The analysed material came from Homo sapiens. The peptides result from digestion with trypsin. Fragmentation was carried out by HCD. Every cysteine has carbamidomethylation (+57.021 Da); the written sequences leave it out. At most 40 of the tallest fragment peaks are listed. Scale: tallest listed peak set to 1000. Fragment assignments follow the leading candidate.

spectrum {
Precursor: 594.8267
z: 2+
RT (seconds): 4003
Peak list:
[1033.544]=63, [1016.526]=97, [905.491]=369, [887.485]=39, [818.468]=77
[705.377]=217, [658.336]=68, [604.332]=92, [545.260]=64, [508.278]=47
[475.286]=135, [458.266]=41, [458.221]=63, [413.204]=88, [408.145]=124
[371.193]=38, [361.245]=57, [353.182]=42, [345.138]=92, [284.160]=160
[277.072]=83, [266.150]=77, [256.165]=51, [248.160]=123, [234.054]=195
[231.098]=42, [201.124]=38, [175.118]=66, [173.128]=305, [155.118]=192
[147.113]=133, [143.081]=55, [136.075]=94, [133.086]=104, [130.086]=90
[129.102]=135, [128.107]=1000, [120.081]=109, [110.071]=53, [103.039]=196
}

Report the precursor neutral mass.
1187.639 Da. Working: subtract the proton mass 1.00728 from the m/z, then multiply by 2.

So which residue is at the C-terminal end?
K, that is, lysine.

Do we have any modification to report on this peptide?
Yes. Mods: acetylation on the N-terminus.

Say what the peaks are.
a1	128.107
y1-H2O	129.102
y1-NH3	130.086
y1	147.113
int. SL-CO	173.128
int. SL	201.124
int. TE	231.098
y2	248.160
a2	256.165
b2-H2O	266.150
b2	284.160
int. TEN	345.138
b3-H2O	353.182
y3	361.245
b3	371.193
int. LTEN	458.221
y4-NH3	458.266
y4	475.286
y9-H2O++	508.278
y5	604.332
y6	705.377
y7	818.468
y8-H2O	887.485
y8	905.491
y9-NH3	1016.526
y9	1033.544

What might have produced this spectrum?
[Acetyl]-LQSLTENLTK (confident)